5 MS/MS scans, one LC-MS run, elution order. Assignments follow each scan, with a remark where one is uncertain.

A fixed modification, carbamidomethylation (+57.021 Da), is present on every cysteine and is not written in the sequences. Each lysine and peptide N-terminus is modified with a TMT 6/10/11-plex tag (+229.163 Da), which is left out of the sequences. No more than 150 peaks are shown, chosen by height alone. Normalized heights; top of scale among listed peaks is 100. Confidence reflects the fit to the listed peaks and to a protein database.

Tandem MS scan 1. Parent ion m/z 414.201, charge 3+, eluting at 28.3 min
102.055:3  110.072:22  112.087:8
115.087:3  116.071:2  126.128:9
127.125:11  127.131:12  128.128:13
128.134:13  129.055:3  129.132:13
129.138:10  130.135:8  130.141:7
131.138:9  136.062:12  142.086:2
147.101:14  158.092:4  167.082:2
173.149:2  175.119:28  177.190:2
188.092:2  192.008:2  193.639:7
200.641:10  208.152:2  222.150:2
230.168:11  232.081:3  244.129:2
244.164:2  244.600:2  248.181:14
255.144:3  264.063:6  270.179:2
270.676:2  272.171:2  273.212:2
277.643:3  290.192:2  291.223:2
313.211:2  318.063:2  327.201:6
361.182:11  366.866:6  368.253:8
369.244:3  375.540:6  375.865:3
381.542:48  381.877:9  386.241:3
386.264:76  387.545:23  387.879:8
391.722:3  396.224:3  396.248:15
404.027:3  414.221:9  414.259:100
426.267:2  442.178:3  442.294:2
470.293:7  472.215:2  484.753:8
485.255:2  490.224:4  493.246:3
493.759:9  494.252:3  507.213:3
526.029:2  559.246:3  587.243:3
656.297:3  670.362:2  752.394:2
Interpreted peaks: 102.055 = Imm-E, 112.087 = Imm-R-NH3, 126.128 = tag reporter, 127.125 = tag reporter, 127.131 = tag reporter, 128.128 = tag reporter, 128.134 = tag reporter, 129.132 = tag reporter, 129.138 = tag reporter, 130.135 = tag reporter, 130.141 = tag reporter, 131.138 = tag reporter, 158.092 = y1-NH3, 175.119 = y1, 193.639 = b1^2, 230.168 = tag ion, 244.164 = b2^2, 327.201 = b4-H3PO4^2, 361.182 = y3, 381.542 = precursor-H3PO4^3, 381.877 = precursor-H3PO4^3 iso1, 391.722 = b5-H3PO4^2, 470.293 = b2-NH3, 472.215 = y4-H2O, 484.753 = b7-H3PO4^2, 485.255 = b7-H3PO4^2 iso1, 490.224 = y4, 559.246 = y5-H3PO4, 656.297 = y6-H3PO4
Rank 1: RTPS[+79.9663]EADR
How sure: high
Formula: C44[13C]4H83N15[15N]O20P | Calculated mass: 1239.5812 Da | Matched intensity: 39% | Precursor neutral mass: 1239.581 Da

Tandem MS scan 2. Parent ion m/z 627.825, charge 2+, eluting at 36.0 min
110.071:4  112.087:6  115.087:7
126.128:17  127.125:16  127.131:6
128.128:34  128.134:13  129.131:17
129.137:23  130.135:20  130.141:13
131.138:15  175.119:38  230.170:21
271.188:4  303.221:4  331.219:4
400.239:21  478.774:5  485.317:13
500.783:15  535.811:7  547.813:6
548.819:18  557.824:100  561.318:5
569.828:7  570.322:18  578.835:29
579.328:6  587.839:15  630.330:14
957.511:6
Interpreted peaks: 112.087 = Imm-R-NH3, 126.128 = tag reporter, 127.125 = tag reporter, 127.131 = tag reporter, 128.128 = tag reporter, 128.134 = tag reporter, 129.131 = tag reporter, 129.137 = tag reporter, 130.135 = tag reporter, 130.141 = tag reporter, 131.138 = tag reporter, 175.119 = y1, 230.170 = tag ion, 303.221 = a1, 331.219 = b1, 400.239 = b2-H2O, 578.835 = precursor-H3PO4^2, 630.330 = b4
Rank 1: TSPDT[+79.9663]LRR
How sure: fairly high
Formula: C46[13C]4H89N15[15N]O19P | Calculated mass: 1253.6332 Da | Matched intensity: 57% | Precursor neutral mass: 1253.635 Da

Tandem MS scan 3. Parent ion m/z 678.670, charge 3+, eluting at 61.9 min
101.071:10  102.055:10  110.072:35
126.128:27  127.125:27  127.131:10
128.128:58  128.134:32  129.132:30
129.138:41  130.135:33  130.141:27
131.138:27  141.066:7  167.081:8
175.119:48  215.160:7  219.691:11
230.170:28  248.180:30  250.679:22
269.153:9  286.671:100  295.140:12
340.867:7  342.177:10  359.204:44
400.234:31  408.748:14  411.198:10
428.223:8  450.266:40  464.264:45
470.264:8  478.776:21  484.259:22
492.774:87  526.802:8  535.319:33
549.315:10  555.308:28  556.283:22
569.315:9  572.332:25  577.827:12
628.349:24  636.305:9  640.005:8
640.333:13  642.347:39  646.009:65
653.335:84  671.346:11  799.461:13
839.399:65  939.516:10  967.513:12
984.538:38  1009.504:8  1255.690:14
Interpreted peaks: 101.071 = Imm-Q, 102.055 = Imm-E, 126.128 = tag reporter, 127.125 = tag reporter, 127.131 = tag reporter, 128.128 = tag reporter, 128.134 = tag reporter, 129.132 = tag reporter, 129.138 = tag reporter, 130.135 = tag reporter, 130.141 = tag reporter, 131.138 = tag reporter, 175.119 = y1, 230.170 = tag ion, 286.671 = b3^2, 342.177 = y3-NH3, 359.204 = y3, 400.234 = b5^2, 428.223 = y4-H3PO4, 464.264 = b6^2, 484.259 = b7-NH3^2, 492.774 = b7^2, 549.315 = b8^2, 555.308 = b3-NH3, 556.283 = y5-H3PO4, 569.315 = b9-NH3^2, 572.332 = b3, 577.827 = b9^2, 642.347 = b10^2, 646.009 = precursor-H3PO4^3, 653.335 = y6-H3PO4, 799.461 = b5, 839.399 = y8-H3PO4, 967.513 = b7-NH3, 984.538 = b7, 1009.504 = y10-H3PO4
Rank 1: RADLNQGIGEPQS[+79.9663]PSR
How sure: high
Formula: C78[13C]4H138N26[15N]O31P | Calculated mass: 2032.9894 Da | Matched intensity: 76% | Precursor neutral mass: 2032.988 Da

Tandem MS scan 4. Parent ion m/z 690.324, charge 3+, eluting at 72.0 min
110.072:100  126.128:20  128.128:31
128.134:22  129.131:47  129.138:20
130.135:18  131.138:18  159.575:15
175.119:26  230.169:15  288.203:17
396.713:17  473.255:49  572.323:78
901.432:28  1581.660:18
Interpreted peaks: 110.072 = Imm-H, 126.128 = tag reporter, 128.128 = tag reporter, 128.134 = tag reporter, 129.131 = tag reporter, 129.138 = tag reporter, 130.135 = tag reporter, 131.138 = tag reporter, 175.119 = y1, 230.169 = tag ion, 288.203 = y2, 396.713 = b5-H2O^2, 473.255 = b2, 572.323 = b3, 901.432 = y8-H3PO4
Rank 1: NEVHTM[+15.9949]LGQS[+79.9663]TEEIR
How sure: low
Not ruled out: NEVHTM[+15.9949]LGQST[+79.9663]EEIR - very low; NEVHT[+79.9663]M[+15.9949]LGQSTEEIR - very low
Precursor neutral mass: 2067.950 Da

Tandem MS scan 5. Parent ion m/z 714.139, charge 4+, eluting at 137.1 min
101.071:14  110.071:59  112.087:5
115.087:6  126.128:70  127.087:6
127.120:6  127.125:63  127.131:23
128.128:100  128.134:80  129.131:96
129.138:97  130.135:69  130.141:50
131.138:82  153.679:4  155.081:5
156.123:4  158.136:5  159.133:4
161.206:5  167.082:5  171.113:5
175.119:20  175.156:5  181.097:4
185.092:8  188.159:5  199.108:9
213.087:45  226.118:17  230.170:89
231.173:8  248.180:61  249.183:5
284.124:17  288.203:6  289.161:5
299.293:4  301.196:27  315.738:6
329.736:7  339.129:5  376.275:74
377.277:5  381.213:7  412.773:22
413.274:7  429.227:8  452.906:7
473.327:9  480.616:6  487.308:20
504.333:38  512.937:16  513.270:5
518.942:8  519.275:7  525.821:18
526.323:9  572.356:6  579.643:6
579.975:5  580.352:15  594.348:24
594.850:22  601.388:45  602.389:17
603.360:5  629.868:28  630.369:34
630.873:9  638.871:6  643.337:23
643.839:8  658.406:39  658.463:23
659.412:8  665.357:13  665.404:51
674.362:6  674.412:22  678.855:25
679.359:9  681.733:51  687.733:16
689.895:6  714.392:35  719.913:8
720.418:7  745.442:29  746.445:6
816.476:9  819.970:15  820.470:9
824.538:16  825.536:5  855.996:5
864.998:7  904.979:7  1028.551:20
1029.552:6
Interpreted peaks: 101.071 = Imm-Q, 110.071 = Imm-H, 126.128 = tag reporter, 127.087 = int(GP-CO), 127.120 = tag reporter, 127.125 = tag reporter, 127.131 = tag reporter, 128.128 = tag reporter, 128.134 = tag reporter, 129.131 = tag reporter, 129.138 = tag reporter, 130.135 = tag reporter, 130.141 = tag reporter, 131.138 = tag reporter, 155.081 = int(GP), 171.113 = int(PT-CO), 181.097 = int(PT-H2O), 185.092 = int(PD-CO), 199.108 = int(PT), 213.087 = int(PD), 226.118 = int(PQ), 230.170 = tag ion, 231.173 = tag ion iso1, 284.124 = int(APD), 301.196 = y3^2, 329.736 = b2^2, 376.275 = y1, 377.277 = y1 iso1, 412.773 = b4-H3PO4^2, 413.274 = b4-H3PO4^2 iso1, 429.227 = b7^3, 452.906 = b8^3, 487.308 = y2-NH3, 504.333 = y2, 518.942 = b10^3, 519.275 = b10^3 iso1, 525.821 = b6-H3PO4^2, 526.323 = b6-H3PO4^2 iso1, 594.348 = b7-H3PO4^2, 594.850 = b7-H3PO4^2 iso1, 601.388 = y3, 602.389 = y3 iso1, 629.868 = b8-H3PO4^2, 630.369 = b8-H3PO4^2 iso1, 630.873 = b8-H3PO4^2 iso2, 643.337 = b7^2, 643.839 = b7^2 iso1, 658.406 = y4, 658.463 = b2, 659.412 = y4 iso1, 678.855 = b8^2, 679.359 = b8^2 iso1, 745.442 = y5, 746.445 = y5 iso1, 816.476 = y6, 824.538 = b4-H3PO4, 825.536 = b4-H3PO4 iso1, 1028.551 = y8, 1029.552 = y8 iso1
Rank 1: AKPS[+79.9663]PEHAPTISAPDASGPQK
How sure: fairly high
Formula: C114[13C]12H205N29[15N]3O40P | Calculated mass: 2852.5042 Da | Matched intensity: 77% | Precursor neutral mass: 2852.527 Da

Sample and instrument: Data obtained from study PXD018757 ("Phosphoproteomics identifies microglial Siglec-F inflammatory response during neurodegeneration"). In terms of species, the sample is from Mus musculus. Phosphoproteomics of mouse models of neurodegeneration (CK-p25, 5XFAD, Tau P301S) in hippocampus and cortex, compared with wild-type or control mice. TMT-multiplexed peptides were enriched for phosphotyrosine, MAPK/CDK substrate motifs or global phosphopeptides. Urea lysis, trypsin digestion, TMT 6/10-plex labelling, pTyr IP plus IMAC, pSer/pThr motif IP, high-pH fractionation, Fe-NTA; nanoLC-MS/MS on Q Exactive Plus/HF-X Orbitrap, HCD. Experimental condition: method: TMT labelled, phosphopeptide enrichment, LC-MS/MS. Proteolysis was carried out with trypsin. Fragmentation mode: HCD.